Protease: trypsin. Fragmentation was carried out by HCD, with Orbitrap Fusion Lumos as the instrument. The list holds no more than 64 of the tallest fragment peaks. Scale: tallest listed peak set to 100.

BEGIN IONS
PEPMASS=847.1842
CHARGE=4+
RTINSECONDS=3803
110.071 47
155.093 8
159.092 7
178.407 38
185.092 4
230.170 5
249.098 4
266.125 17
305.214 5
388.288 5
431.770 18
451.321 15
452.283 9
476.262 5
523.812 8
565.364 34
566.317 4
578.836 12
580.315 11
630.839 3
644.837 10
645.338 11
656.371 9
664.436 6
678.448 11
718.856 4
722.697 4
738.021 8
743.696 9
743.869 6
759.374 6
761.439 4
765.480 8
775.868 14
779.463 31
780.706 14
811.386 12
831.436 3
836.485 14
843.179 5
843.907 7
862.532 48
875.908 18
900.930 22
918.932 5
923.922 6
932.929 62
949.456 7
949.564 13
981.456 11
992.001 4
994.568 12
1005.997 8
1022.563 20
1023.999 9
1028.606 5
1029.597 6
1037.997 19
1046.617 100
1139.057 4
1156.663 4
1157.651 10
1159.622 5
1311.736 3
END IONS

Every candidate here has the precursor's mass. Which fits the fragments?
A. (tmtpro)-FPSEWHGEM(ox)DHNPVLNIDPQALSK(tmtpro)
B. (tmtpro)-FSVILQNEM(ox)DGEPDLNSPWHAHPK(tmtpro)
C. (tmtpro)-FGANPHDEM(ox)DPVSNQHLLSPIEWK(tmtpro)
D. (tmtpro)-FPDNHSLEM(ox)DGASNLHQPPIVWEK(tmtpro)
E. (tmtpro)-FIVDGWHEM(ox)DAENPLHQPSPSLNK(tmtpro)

Selected: E, (tmtpro)-FIVDGWHEM(ox)DAENPLHQPSPSLNK(tmtpro).

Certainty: 99%
Interpreted peaks: imm H = 110.071; imm W = 159.092; internal PS = 185.092; internal HQ = 266.125; intact tag = 305.214; y5++ = 431.770; y1 = 451.321; b1 = 452.283; internal PLHQ = 476.262; y7++ = 523.812; b2 = 565.364; y8-H2O++ = 578.836; b7++ = 580.315; b8++ = 644.837; b8++ isotope = 645.338; y9++ = 656.371; b3 = 664.436; y3 = 678.448; b16+++ = 738.021; y11++ = 761.439; y4 = 765.480; b10++ = 775.868; b4 = 779.463; b17+++ = 780.706; b11++ = 811.386; b5 = 836.485; y5 = 862.532; b12++ = 875.908; b13-H2O++ = 923.922; b13++ = 932.929; y6 = 949.564; b14++ = 981.456; a6 = 994.568; b6 = 1022.563; y7-H2O = 1028.606; y7-NH3 = 1029.597; b15++ = 1037.997; y7 = 1046.617; y8-H2O = 1156.663; y8-NH3 = 1157.651; b7 = 1159.622; y9 = 1311.736